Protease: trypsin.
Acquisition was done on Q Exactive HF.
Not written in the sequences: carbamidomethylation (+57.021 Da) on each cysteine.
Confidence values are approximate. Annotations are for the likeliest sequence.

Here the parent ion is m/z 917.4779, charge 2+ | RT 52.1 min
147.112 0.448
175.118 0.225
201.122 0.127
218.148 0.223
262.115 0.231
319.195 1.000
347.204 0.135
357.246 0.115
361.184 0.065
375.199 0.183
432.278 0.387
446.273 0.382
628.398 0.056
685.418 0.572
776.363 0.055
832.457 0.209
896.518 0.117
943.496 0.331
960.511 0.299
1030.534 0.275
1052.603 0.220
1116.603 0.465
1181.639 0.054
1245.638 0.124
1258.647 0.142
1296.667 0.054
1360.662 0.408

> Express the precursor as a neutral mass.
The neutral mass is 1832.941 Da, from (m/z − 1.00728) × 2.

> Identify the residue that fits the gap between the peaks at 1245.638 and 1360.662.
The distance between the peaks is 115.024, which fits the residue mass of aspartate (D), 115.027.

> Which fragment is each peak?
147.112 = y1+, 201.122 = y2-NH3+, 218.148 = y2+, 262.115 = internal-GFG, 319.195 = y3+, 361.184 = b4+, 375.199 = internal-GFGL, 432.278 = y4+, 628.398 = y6+, 685.418 = y7+, 832.457 = y8+, 896.518 = y9-CH4SO+, 960.511 = y9+, 1052.603 = y11-CH4SO+, 1116.603 = y11+, 1181.639 = y12-CH4SO+, 1245.638 = y12+, 1296.667 = y13-CH4SO+, 1360.662 = y13+

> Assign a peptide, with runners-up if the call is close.
VGFGLDEGVQM[+15.9949]GPVITAK, probability 99%

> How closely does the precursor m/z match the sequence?
The m/z should be 917.4744 in theory, so the error is +3.8 ppm.

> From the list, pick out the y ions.
y1, y2, y3, y4, y6, y7, y8, y9, y11, y12 and y13.

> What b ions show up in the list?
b4.

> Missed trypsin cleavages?
None were missed.